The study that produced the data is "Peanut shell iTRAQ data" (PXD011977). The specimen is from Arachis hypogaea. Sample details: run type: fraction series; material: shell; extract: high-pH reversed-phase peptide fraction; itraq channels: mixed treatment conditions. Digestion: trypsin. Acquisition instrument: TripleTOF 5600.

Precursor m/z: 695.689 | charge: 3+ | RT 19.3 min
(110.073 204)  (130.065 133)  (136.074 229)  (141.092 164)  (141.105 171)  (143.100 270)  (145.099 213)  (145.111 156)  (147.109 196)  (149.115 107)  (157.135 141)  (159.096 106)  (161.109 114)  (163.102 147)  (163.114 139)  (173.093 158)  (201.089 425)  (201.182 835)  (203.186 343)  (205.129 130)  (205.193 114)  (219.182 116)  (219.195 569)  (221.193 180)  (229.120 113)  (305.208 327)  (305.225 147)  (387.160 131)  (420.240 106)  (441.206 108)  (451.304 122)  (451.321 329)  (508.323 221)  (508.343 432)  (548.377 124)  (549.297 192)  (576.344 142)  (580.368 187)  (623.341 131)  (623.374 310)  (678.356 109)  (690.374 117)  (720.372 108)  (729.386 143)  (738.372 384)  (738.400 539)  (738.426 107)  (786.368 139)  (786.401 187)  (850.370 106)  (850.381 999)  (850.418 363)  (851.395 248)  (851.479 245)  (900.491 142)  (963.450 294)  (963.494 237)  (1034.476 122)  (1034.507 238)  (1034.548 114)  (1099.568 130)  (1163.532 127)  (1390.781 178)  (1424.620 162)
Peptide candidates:
1. [iTRAQ8plex]-PM[Oxidation]EDGLAEAIDDGK[iTRAQ8plex] [very likely]
2. [iTRAQ8plex]-P[Oxidation]MEDGLAEAIDDGK[iTRAQ8plex] [long shot]
Same sequence; the site is what is uncertain.
Modified residues: an iTRAQ 8-plex tag on the N-terminus, oxidation on M2 and an iTRAQ 8-plex tag on K14; Share of listed intensity explained: 31%; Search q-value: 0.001; Precursor neutral mass: 2084.045 Da
Interpreted peaks for the leading candidate: 451.321 y1, 508.343 y2, 623.374 y3, 738.400 y4, 851.479 y5, 549.297 b2, 678.356 b3, 850.381 b5, 963.494 b6, 1034.507 b7, 1163.532 b8, 720.372 y4-H2O, 1034.548 y7-NH3, 786.401 b5-CH4SO, 1099.568 b8-CH4SO